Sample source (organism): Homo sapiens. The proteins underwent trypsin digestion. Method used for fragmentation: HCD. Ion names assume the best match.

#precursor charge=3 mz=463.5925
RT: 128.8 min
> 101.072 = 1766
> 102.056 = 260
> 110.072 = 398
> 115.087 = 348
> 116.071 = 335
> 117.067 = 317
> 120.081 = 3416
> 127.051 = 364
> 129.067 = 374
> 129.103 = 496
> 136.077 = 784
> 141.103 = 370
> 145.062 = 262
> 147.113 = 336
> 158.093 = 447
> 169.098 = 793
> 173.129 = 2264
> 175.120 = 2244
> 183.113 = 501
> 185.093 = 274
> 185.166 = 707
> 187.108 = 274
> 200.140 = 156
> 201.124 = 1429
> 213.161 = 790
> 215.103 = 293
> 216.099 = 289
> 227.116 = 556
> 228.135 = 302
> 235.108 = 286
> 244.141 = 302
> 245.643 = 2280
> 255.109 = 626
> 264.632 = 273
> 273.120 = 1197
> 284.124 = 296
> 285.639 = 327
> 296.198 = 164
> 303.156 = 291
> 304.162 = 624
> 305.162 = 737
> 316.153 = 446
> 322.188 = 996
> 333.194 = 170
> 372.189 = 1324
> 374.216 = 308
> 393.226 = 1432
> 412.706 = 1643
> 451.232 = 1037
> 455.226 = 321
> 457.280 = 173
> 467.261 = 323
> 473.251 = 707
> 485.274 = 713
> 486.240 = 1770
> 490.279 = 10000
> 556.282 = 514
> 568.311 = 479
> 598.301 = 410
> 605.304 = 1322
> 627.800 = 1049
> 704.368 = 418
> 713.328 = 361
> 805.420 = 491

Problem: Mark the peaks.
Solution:
| m/z | ion |
|---|---|
| 175.12 | y1+ +R |
| 322.19 | y2+ +F |
| 393.23 | y3+ +A |
| 490.28 | y4+ +P |
| 245.64 | y4++ |
| 605.30 | y5+ +D |
| 303.16 | y5++ |
| 805.42 | y7+ +TV |
| 145.06 | b2+ +GS |
| 273.12 | b3+ +Q |
| 372.19 | b4+ +V |
| 485.27 | b5+ +L |
| 158.09 | y1-NH3+ |
| 305.16 | y2-NH3+ |
| 473.25 | y4-NH3+ |
| 127.05 | b2-H2O+ |
| 255.11 | b3-H2O+ |
| 467.26 | b5-H2O+ |
| 117.07 | a2+ |
| 457.28 | a5+ |
| 141.10 | int. PA-CO |
| 169.10 | int. PA |
| 173.13 | int. VT-CO |
| 183.11 | int. VT-H2O |
| 185.17 | int. VL-CO |
| 187.11 | int. VD-CO |
| 200.14 | int. QV-CO |
| 201.12 | int. VT |
| 213.16 | int. VL |
| 215.10 | int. VD |
| 216.10 | int. SQ |
| 228.14 | int. QV |
| 284.12 | int. DPA |
| 316.15 | int. TVD |
| 101.07 | imm(Q) |
| 120.08 | imm(F) |

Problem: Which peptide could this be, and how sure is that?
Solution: GSQVLVTVDPAFR
Estimated probability: 99%

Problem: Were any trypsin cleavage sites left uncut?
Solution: No.

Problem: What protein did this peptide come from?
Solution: Pyruvate kinase PKLR (PKLR, P30613), residues 180 to 192.

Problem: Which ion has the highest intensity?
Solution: Identity of m/z 490.279: y4+ - the last 4 residues (PAFR), charge 1+.

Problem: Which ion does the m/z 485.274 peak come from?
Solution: m/z 485.274 is b5+: the first 5 residues (GSQVL), charge 1+.